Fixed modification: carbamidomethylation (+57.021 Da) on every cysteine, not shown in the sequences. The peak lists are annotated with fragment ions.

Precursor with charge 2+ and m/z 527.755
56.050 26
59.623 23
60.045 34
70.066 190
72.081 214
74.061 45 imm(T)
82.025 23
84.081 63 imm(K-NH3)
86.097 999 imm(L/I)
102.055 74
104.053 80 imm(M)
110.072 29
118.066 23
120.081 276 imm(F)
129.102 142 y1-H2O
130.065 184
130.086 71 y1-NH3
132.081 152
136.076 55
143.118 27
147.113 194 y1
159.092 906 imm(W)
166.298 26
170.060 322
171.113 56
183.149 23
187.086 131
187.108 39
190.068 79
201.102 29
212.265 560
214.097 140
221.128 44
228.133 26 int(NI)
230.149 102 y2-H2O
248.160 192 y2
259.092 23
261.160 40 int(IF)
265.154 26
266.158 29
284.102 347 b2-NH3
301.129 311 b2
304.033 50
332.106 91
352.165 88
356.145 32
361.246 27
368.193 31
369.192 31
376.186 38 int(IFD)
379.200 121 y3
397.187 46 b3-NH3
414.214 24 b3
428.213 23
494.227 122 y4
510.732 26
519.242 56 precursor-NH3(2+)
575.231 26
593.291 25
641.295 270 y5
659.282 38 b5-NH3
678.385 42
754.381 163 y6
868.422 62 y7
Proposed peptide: WNIFDMTK
Confidence: secure, 99%
PTMs: none | Order not shown by the fragments: none

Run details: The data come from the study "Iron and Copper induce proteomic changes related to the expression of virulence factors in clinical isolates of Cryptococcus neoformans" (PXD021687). Sampled organism(s): Cryptococcus neoformans VNI. Sample conditions: strain: clinical isolate 2807 (VNI); material: cytoplasmic protein extract of yeast cells; medium: minimal medium. For digestion, trypsin was used. Instrument of acquisition: Q Exactive HF.